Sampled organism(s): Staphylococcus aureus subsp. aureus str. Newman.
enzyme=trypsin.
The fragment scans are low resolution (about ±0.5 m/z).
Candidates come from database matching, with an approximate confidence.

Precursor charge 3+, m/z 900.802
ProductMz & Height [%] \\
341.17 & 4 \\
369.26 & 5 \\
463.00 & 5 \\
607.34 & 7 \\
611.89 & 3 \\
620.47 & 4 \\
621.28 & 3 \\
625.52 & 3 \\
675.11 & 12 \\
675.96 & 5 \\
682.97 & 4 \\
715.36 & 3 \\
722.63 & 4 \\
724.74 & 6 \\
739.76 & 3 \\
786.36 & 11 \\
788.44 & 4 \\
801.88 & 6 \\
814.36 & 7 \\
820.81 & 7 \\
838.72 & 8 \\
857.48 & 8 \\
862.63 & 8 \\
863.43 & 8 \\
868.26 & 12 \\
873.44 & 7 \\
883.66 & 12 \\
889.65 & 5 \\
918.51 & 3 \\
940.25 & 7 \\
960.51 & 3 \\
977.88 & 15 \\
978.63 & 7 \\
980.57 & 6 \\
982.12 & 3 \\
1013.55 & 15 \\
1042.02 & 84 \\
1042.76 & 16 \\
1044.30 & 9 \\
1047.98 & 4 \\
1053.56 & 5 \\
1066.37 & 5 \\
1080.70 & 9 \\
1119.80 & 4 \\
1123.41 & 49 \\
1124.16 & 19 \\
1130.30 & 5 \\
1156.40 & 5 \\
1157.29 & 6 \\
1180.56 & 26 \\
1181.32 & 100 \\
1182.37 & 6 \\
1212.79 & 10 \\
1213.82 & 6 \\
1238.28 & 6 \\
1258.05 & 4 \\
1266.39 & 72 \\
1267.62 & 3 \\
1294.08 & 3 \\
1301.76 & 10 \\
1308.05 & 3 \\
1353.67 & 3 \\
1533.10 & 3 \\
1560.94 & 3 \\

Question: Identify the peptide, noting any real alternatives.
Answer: VAGLDYGADDYIVK(+8)PFDIEELLAR(+10)
Chance of being right: 0.99

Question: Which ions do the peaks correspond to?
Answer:
y11(2+) 675.11
y6-18 722.63
y12(2+) 724.74
y23(3+) 868.26
y16(2+) 977.88
y18(2+) 1042.02
y19(2+) 1123.41
y20(2+) 1180.56
y10 1212.79
y10+i 1213.82
y13 1560.94

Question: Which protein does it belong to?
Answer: Response regulator ArlR (arlR, P0C000), residues 88 to 111.

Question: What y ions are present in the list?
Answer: y10, y11, y12, y13, y16, y18, y19, y20 and y23.